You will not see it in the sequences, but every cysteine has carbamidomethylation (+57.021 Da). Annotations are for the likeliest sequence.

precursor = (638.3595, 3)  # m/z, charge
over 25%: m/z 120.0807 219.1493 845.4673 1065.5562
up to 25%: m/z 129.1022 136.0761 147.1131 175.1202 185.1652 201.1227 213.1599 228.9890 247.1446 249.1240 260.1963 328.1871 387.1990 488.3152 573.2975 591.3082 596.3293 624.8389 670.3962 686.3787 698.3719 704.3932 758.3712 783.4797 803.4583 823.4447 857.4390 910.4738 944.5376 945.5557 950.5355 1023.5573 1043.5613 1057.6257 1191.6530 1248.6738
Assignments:
147.1131,y1 +K
260.1963,y2 +I
845.4673,y7
1043.5613,y9 +PT
670.3962,b6
783.4797,b7 +I
129.1022,y1-H2O
950.5355,b9-NH3
Peptide: KPSIMLISPTDIELDIK, good
Mods: none
Chemical formula: C86H149N19O27S
Calculated mass: 1912.0591 Da
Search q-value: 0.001

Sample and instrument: Experimental condition: organism: Metallosphaera javensis; material: whole cells; treatment: none (host monoculture). The proteins were cleaved with trypsin. The spectra come from Orbitrap Exploris 480, and fragmentation was by HCD.